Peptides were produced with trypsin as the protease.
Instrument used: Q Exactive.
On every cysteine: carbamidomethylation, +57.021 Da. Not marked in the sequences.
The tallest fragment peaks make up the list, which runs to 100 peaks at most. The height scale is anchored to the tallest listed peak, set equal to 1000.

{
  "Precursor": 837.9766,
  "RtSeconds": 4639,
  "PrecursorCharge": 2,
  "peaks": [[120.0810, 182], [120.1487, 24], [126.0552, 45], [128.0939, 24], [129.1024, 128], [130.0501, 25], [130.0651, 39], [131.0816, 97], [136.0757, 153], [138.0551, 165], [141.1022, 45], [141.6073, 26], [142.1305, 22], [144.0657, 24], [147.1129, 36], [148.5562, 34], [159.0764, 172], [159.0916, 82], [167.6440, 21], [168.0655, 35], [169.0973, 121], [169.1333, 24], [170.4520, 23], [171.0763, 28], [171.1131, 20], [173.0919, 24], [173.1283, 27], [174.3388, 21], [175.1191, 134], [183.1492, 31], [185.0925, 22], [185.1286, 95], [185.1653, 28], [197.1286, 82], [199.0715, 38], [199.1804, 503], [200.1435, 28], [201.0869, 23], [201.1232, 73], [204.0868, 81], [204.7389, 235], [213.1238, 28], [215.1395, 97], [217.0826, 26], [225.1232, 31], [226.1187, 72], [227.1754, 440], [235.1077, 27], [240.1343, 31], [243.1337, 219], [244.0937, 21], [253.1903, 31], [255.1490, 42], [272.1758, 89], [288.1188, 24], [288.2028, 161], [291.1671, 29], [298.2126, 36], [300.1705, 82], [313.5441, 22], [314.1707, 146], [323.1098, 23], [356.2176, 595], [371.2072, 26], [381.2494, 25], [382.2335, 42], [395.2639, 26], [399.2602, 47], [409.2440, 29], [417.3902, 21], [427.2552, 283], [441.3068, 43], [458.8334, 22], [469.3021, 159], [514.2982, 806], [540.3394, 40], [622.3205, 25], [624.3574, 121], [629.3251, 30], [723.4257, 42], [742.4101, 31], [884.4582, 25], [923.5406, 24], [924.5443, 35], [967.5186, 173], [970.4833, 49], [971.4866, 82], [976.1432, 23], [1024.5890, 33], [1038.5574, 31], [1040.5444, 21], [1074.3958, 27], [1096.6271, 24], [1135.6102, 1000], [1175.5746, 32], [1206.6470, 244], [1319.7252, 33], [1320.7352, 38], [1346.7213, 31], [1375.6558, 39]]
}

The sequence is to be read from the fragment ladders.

Precursor m/z = 837.9766, charge = 2+, neutral mass = 1673.939 Da.

The y-ion series, read from the C-terminus, with a start of 19.018 (water plus a proton):
y1 175.1191: +156.1013 = R
y2 288.2028: +113.0837 = L/I
y4 514.2982: +226.0954 = tentatively E + P, order unknown
y5 629.3251: +115.0269 = D
y6 742.4101: +113.0850 = L/I
y8 967.5186: +225.1085 = tentatively P + Q, order unknown
y9 1038.5574: +71.0388 = A
y10 1135.6102: +97.0528 = P
y11 1206.6470: +71.0368 = A
y12 1319.7252: +113.0782 = L/I
Step from the final y ion to the whole peptide (MH+): 355.22 = a gap, left open

b ladder, starting at 1.007 for a proton, read from the N-terminus:
b2 227.1754: +226.1681 = a mass that would fit L/I + L/I
b3 356.2176: +129.0422 = E
b4 469.3021: +113.0845 = L/I
b5 540.3394: +71.0373 = A

Combined: <226.1681>ELAPA<225.1085>LD<226.0954>LR. These steps give only the mass of each gap. Mass does not tell L from I, so L stands for either.

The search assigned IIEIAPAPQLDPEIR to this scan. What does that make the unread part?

The gap of 226.1681 is II, calculated 226.168.
The gap of 225.1085 is PQ, calculated 225.111.
The gap of 226.0954 is PE, calculated 226.095.
Its calculated mass is 1673.935 Da, and the precursor gives 1673.939.

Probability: 0.99
Annotation: 1135.6102: y10, 514.2982: y4, 356.2176: b3, 199.1804: a2, 227.1754: b2, 427.2552: int IEIA, 1206.6470: y11, 243.1337: int IE, 967.5186: y8, 288.2028: y2, 469.3021: b4, 314.1707: int EIA, 175.1191: y1, 169.0973: int AP, 215.1395: int IE-CO, 185.1286: int IA, 226.1187: int PQ, 141.1022: int AP-CO, 441.3068: a4, 540.3394: b5, 1320.7352: y12 isotope, 1319.7252: y12, 1038.5574: y9, 240.1343: int APA, 742.4101: y6, 225.1232: int IE-H2O, 629.3251: y5, 622.3205: int PAPQLD